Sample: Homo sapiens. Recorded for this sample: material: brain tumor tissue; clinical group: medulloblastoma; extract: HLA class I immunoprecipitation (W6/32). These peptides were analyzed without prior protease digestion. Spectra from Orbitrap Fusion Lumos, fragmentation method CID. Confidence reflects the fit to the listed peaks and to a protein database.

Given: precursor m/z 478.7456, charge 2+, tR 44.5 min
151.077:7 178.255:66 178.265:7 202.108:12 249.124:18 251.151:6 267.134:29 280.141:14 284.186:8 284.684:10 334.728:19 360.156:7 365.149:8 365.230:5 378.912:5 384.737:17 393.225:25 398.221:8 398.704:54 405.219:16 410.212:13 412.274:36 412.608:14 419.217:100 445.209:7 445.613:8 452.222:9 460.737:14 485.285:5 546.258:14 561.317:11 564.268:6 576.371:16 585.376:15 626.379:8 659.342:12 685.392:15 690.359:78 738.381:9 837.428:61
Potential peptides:
  AAHLPAEFT	confident
Modifications: none
Formula: C44H65N11O13
Calculated monoisotopic mass: 955.4763 Da
Precursor mass error: +0.3 ppm
Intensity explained: 58%
Cleavages seen: 5 of 8
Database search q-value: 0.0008
Protein: Hemoglobin subunit alpha (HBA1, P69905)
Protein positions: 111-119
Taxon: Homo sapiens
Measured neutral mass: 955.477 Da
Residues the ladder does not order: A1-H3, P5-A6
Peaks accounted for: 249.124 = y2-18, 251.151 = int(HL), 267.134 = y2, 280.141 = b3, 365.230 = a4, 393.225 = b4, 398.704 = y7-18^2+, 410.212 = b8-18^2+, 419.217 = b8^2+, 445.209 = int(PAEF), 546.258 = y5-18, 561.317 = b6, 564.268 = y5, 659.342 = y6-18, 690.359 = b7, 837.428 = b8